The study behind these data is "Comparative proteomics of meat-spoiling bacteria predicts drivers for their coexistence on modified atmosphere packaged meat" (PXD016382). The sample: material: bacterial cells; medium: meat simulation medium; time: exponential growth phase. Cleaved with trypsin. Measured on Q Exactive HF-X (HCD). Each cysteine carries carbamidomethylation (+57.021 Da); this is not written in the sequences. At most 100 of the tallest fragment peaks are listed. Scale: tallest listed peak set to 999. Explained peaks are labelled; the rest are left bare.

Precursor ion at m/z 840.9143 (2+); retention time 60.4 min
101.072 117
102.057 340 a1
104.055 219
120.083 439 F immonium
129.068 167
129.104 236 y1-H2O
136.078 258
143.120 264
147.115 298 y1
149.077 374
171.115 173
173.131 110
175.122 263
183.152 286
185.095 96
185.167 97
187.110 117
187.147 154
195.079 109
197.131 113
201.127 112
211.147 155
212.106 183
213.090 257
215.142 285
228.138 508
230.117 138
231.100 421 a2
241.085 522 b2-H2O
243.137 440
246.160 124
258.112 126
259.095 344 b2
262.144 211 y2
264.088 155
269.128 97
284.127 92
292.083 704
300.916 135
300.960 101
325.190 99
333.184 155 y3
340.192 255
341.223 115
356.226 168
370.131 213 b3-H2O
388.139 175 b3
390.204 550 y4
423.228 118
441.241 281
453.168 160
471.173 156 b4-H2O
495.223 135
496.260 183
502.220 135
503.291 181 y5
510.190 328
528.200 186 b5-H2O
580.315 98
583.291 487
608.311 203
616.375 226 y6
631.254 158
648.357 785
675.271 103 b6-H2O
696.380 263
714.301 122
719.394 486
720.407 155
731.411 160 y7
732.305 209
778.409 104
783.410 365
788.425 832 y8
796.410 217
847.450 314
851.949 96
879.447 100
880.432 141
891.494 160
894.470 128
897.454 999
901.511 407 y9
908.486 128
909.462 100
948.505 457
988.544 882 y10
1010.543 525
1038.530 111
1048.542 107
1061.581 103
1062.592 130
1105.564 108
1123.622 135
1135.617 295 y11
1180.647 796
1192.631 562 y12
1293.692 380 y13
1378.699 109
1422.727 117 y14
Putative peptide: EEETGFSLGDLLGADK
Reliability: confident
Modified residues: none | Cleavages seen: 14 of 15 | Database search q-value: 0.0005 | Measured neutral mass: 1679.814 Da | Residues whose order the peaks leave open: none